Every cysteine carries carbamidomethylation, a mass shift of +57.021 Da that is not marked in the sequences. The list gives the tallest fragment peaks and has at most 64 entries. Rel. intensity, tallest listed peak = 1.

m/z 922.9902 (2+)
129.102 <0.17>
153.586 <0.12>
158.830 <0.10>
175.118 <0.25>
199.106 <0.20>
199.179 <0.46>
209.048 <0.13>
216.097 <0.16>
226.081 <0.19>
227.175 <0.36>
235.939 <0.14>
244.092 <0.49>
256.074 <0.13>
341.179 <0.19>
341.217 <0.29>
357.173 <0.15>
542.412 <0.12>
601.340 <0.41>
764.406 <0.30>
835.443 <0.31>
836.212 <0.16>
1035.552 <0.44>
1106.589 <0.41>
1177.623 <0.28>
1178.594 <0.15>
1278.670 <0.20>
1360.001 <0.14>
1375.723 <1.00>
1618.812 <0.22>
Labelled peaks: y_1 (175.118), int PT (199.106), a_2 (199.179), int NE-CO (216.097), int NE-H2O (226.081), b_2 (227.175), int NE (244.092), int PTAA (341.179), b_3 (341.217), int INE (357.173), y_5 (601.340), y_6 (764.406), y_7 (835.443), y_9 (1035.552), y_10 (1106.589), y_11 (1177.623), y_12 (1278.670), y_13 (1375.723), y_15 (1618.812)
First choice: IINEPTAASLAYGLQQR
Estimated probability: 0.99
Modified residues: none; Elemental formula: C81H133N23O26; Precursor mass error: -7.2 ppm; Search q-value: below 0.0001; Protein: Chaperone protein DnaK (dnaK, A0A0K2GIK4); Observed mass: 1843.966 Da; Order taken from the database: S9-L10, G13-Q16

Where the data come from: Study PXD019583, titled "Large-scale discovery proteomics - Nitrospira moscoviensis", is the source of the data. Sample source (organism): Nitrospira moscoviensis. The sample: run type: fraction series; strain: M-1; genome: NZ_CP011801.1; material: cells; medium: NOB mineral salts medium with nitrite; setting: membrane bioreactor, steady state; extract: soluble protein fraction, high pH reversed-phase fractionated; fraction: high pH fraction 6. The digesting enzyme was trypsin. The mass spectrometer was Q Exactive.